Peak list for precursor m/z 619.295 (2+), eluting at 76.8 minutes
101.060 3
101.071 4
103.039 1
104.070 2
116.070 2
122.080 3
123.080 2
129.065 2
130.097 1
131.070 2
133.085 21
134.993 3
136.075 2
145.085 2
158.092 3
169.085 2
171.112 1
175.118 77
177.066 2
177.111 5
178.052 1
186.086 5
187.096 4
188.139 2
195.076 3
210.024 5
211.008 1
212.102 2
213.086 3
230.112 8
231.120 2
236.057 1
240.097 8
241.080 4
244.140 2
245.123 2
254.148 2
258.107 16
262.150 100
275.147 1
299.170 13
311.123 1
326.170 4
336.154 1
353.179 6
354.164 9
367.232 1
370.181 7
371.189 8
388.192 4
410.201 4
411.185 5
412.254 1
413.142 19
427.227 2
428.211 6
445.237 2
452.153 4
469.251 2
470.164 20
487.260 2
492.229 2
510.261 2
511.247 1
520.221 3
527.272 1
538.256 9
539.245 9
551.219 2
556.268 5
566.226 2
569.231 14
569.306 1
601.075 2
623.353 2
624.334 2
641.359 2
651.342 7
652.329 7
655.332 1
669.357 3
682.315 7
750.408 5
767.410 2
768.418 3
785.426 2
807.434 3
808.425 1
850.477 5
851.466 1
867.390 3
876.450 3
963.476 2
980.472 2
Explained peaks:
- y1, 175.118
- y2, 262.150
- y3, 413.142
- y4, 470.164
- y5, 569.231
- y6, 682.315
- y8, 867.390
- y9, 980.472
- b2, 258.107
- b3, 371.189
- b4, 428.211
- b5, 556.268
- b6, 669.357
- b7, 768.418
- y1-NH3, 158.092
- y2-H2O, 244.140
- y2-NH3, 245.123
- y4-H2O, 452.153
- y5-H2O, 551.219
- b2-H2O, 240.097
- b2-NH3, 241.080
- b3-H2O, 353.179
- b3-NH3, 354.164
- b4-H2O, 410.201
- b4-NH3, 411.185
- b5-H2O, 538.256
- b5-NH3, 539.245
- b6-H2O, 651.342
- b6-NH3, 652.329
- b7-H2O, 750.408
- b8-H2O, 807.434
- a1, 101.071
- a2, 230.112
- a6, 641.359
- internal-IG, 171.112
- internal-GQ, 186.086
- internal-IGQ, 299.170
- internal-IGQI, 412.254
ID: QEIGQIVGC[Trioxidation]SR
Estimated confidence: 90%
Also possible: none in contention
Mods: trioxidation on C9 | Chemical formula: C48H84N16O20S | Intensity explained: 73% | Backbone bonds with an ion: 9 of 10 | Protein match: Cyclic AMP receptor protein (VC_2614, Q9KNW6) | Protein positions: 171-181 | Organism: Vibrio cholerae | Precursor neutral mass: 1236.575 Da

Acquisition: Organism(s): Vibrio cholerae O1 biovar El Tor str. N16961. Sample conditions: material: cell lysate immunoprecipitate; genotype: wild type with empty vector control; treatment: anti-FLAG pull-down; medium: LB; time: mid-log phase. Digestion: trypsin. Acquisition details: instrument Q Exactive Plus, fragmentation HCD.